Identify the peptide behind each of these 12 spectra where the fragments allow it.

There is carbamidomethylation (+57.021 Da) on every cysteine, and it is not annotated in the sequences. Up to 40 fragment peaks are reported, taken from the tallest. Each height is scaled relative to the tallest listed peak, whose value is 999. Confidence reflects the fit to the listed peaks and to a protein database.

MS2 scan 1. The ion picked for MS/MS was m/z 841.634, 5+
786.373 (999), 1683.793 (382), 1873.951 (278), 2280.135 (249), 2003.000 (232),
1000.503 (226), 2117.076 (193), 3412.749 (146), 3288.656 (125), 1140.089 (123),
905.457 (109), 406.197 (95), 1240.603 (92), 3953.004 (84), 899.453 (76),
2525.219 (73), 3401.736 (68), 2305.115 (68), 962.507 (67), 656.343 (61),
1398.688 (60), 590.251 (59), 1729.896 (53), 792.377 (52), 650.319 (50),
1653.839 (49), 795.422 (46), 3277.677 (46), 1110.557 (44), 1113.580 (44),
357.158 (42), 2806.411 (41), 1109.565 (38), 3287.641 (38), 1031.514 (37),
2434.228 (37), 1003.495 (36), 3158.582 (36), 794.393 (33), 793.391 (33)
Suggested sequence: HNPCVLAPTTAHVSLYKGCTILGMGKGNLITIPVDDNAR
Confidence in the match: fairly confident
Ion assignments:
int(PCV) 357.158
y5 590.251
b12²⁺ 650.319
y7 786.373
b7 792.377
y8 899.453
y9 1000.503
y10 1113.580
b13 1398.688
b22 2434.228
y26 2806.411
b31-H2O 3287.641
b31-NH3 3288.656
b32-NH3 3401.736
y32 3412.749
y37 3953.004

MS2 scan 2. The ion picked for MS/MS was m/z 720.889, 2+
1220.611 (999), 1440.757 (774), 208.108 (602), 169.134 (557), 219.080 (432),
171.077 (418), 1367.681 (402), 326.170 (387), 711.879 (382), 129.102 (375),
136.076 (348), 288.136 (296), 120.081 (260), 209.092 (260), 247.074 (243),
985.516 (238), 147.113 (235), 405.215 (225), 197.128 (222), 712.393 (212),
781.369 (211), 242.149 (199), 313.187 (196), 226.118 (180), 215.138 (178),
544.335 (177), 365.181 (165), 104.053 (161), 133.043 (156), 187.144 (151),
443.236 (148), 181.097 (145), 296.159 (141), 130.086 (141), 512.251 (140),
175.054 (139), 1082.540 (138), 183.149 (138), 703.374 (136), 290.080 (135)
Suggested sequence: unidentified

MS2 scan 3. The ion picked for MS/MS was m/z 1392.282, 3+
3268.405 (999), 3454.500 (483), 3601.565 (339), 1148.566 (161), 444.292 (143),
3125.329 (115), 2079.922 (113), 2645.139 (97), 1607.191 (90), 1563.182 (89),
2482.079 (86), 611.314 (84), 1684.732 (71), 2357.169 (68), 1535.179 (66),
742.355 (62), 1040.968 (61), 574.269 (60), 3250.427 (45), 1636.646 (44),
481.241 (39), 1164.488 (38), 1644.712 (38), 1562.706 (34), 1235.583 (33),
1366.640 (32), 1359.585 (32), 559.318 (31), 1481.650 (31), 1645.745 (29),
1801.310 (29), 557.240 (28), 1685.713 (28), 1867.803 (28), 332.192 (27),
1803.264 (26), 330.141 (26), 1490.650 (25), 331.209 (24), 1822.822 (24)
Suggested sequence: LSNQMFSVGSGSTYAYGVMDSGYKYDMSPEEAYDLGVR
Confidence in the match: fairly confident
Ion assignments:
int(SNQ) 330.141
y3 331.209
y4 444.292
b5-NH3 557.240
y5 559.318
b5 574.269
y10 1148.566
y11 1235.583
y12 1366.640
y13 1481.650
y26²⁺ 1490.650
y14 1644.712
y33²⁺ 1801.310
y18 2079.922
y22 2482.079
y23 2645.139
y30-H2O 3250.427
y30 3268.405
y32 3454.500
y33 3601.565

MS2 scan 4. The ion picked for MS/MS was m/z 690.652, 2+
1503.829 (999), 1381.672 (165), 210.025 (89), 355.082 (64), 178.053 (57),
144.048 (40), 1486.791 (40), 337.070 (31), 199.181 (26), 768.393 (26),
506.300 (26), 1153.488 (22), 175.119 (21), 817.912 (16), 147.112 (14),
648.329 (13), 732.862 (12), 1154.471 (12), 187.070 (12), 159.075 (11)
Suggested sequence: no reliable match

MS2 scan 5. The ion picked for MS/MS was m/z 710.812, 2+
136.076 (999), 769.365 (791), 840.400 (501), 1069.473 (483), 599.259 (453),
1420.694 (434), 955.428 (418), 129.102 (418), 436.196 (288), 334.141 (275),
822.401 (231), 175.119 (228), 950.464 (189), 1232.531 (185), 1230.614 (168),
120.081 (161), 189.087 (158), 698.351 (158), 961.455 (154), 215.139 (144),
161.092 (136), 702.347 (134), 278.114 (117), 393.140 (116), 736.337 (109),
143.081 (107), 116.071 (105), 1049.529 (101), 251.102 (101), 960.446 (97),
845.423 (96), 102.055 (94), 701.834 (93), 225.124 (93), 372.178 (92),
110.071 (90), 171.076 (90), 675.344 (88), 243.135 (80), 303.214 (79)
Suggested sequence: unknown

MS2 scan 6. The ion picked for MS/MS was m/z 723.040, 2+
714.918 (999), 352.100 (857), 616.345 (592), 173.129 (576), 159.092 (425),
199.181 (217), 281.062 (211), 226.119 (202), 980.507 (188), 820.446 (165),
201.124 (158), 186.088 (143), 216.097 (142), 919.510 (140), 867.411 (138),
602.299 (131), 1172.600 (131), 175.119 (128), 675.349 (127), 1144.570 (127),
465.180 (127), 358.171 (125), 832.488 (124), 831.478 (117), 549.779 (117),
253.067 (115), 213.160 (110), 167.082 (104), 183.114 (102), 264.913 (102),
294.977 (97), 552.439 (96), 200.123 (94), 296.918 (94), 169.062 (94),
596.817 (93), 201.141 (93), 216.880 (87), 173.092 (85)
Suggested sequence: no confident match

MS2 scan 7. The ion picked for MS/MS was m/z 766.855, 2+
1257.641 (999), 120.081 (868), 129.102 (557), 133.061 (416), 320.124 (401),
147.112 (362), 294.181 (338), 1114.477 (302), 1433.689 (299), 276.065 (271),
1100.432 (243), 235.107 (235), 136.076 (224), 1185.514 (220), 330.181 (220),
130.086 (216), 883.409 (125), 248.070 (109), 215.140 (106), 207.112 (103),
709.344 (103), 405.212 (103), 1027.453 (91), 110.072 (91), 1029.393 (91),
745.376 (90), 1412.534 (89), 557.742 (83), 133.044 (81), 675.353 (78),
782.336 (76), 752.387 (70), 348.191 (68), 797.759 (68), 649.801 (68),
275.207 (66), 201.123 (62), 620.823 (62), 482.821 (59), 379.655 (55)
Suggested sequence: DCPTGHLTVEEFK
Confidence in the match: leaning
Ion assignments:
immonium H 110.072
immonium F 120.081
y1-H2O 129.102
y1-NH3 130.086
immonium C(cam) 133.044
y1 147.112
int(TV) 201.123
int(LT) 215.140
a2 248.070
b2 276.065
y2 294.181
y3-H2O 405.212
y11-NH3²⁺ 620.823
y12²⁺ 709.344
y6 752.387
y11 1257.641

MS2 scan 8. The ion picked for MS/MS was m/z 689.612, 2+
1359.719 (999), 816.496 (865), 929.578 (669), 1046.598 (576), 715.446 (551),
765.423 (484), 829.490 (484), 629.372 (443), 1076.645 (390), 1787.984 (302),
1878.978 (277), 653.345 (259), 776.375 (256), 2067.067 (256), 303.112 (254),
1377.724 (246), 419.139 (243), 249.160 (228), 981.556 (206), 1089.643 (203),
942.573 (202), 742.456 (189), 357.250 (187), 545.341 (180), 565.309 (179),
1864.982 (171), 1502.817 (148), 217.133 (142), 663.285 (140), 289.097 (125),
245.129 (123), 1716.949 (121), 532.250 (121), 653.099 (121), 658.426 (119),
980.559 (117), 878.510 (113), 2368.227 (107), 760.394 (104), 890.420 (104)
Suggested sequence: unidentified

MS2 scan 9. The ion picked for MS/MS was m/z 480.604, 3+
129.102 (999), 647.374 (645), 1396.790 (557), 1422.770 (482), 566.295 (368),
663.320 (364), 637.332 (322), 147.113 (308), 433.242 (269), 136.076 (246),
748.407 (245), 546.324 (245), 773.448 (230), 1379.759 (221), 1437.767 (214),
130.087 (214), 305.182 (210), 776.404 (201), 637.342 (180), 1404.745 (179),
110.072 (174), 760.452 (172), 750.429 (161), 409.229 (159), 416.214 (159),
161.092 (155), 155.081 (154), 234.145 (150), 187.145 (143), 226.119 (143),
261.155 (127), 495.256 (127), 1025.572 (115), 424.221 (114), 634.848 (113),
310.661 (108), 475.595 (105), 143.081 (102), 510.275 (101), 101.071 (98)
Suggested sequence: unidentified

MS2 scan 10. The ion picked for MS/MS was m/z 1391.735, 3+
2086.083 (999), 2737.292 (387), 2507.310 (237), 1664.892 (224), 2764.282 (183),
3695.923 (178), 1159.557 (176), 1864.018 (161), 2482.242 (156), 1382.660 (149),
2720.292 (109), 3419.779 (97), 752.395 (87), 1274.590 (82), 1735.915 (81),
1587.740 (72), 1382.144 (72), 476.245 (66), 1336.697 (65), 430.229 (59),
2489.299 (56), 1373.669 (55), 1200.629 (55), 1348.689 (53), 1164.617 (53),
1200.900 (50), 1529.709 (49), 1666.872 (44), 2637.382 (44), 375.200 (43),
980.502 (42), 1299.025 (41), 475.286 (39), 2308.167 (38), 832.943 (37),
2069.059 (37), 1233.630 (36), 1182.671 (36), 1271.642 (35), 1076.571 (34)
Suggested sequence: not identified

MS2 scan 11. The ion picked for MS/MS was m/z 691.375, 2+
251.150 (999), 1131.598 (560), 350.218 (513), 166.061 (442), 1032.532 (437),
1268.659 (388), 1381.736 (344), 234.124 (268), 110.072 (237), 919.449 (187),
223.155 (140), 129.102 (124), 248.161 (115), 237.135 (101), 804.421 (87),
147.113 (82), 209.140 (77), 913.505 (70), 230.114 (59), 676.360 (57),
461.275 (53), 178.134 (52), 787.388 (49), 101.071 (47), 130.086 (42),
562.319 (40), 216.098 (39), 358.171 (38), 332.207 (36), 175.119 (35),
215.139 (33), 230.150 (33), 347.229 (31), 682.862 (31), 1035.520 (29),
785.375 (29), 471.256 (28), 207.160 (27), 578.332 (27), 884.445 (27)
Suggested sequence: unassigned

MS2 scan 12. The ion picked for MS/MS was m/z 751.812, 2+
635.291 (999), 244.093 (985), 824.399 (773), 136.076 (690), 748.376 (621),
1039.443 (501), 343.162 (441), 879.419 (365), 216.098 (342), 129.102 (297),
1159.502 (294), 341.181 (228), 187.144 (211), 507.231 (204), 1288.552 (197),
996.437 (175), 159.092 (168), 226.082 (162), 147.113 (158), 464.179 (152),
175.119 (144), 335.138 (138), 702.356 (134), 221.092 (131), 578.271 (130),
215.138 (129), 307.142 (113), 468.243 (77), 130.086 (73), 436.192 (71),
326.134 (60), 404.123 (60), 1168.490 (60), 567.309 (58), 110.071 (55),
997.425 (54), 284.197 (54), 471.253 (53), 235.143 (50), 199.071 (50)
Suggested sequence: no confident match

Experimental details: The sample was prepared from Nematostella vectensis. Enzyme used for proteolysis: trypsin. Acquisition instrument: Q Exactive. Peaks come from MaxQuant's processed lists, in which most multiply charged fragments are given as 1+.